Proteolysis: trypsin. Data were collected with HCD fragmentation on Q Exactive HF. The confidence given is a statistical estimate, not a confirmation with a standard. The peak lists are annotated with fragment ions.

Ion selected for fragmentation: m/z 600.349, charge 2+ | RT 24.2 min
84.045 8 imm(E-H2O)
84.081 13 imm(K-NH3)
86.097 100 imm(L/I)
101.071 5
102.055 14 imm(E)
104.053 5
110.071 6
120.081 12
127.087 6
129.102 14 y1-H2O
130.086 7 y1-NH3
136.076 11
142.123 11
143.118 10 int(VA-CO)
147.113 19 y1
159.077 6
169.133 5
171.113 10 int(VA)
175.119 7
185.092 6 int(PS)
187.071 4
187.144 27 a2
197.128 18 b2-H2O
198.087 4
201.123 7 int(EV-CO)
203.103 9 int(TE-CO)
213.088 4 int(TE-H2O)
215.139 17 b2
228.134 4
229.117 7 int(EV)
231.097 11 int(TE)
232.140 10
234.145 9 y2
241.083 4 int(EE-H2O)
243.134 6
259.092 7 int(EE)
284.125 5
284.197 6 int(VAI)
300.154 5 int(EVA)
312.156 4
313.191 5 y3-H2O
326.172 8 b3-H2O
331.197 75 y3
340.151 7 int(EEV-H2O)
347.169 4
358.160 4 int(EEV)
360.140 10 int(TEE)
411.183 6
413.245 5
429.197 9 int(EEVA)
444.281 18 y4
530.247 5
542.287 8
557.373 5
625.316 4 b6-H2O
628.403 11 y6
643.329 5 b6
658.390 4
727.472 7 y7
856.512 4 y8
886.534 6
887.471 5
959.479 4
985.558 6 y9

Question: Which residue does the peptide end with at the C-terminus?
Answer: K, that is, lysine.

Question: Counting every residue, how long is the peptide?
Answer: Residue count: 11.

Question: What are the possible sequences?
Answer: ITEEVAIIPSK, 0.99

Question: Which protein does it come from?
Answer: 40S ribosomal protein S17, putative (PF3D7_1242700, Q8I502), residues 34 to 44.

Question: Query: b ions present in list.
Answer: b2 and b6.

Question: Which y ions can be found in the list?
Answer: y1, y2, y3, y4, y6, y7, y8 and y9.